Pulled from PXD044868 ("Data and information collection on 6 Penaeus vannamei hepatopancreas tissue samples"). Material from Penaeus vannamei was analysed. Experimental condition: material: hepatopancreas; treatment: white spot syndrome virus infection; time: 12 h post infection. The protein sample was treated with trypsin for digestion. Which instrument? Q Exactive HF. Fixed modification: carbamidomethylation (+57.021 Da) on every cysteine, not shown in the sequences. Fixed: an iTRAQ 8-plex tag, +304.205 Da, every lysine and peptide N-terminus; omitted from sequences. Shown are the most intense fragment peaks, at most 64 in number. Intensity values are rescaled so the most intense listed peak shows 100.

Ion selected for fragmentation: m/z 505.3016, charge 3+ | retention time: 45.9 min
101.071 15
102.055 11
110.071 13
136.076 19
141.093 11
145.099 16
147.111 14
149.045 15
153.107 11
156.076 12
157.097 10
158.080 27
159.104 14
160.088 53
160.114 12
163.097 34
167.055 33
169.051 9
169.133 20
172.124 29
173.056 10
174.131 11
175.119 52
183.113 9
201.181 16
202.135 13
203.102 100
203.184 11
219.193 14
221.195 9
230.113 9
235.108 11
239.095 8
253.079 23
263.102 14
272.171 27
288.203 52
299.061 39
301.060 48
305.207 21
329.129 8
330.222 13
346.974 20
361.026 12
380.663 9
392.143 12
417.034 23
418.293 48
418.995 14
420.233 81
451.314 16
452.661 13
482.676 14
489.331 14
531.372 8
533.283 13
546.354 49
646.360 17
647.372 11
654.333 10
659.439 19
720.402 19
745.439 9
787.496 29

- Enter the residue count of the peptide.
  It has 12 residues.

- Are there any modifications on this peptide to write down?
  Negative.

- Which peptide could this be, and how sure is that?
  LAGLQVTQPVPS (prob. 99%)

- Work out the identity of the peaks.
  203.10 → y2
546.35 → b3
418.29 → b1
787.50 → b5
659.44 → b4
101.07 → imm Q
489.33 → b2